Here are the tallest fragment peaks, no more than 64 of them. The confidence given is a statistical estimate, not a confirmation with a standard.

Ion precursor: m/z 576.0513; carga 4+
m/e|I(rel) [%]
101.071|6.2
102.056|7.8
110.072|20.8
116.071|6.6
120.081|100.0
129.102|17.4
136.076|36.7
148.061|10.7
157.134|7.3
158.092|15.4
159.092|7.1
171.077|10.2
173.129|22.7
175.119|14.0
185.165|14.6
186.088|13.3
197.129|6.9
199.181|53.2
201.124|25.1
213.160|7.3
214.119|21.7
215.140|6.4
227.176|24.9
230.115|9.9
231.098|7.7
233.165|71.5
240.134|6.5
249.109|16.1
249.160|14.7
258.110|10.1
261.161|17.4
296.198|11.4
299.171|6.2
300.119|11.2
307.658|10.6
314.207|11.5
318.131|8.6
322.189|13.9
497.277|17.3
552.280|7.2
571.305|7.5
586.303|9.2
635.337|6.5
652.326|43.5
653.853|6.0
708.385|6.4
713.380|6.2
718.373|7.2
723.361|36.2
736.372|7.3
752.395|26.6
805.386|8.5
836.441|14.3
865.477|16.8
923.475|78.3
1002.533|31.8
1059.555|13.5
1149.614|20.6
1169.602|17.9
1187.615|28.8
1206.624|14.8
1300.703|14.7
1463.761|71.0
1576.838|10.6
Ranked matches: no confident match
Neutral mass: 2300.176 Da

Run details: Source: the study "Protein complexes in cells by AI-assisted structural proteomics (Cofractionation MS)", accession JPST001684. The origin of the sample is Bacillus subtilis subsp. subtilis str. 168. Sample conditions: strain: 168. The proteins were cleaved with trypsin. Instrument of acquisition: Q Exactive.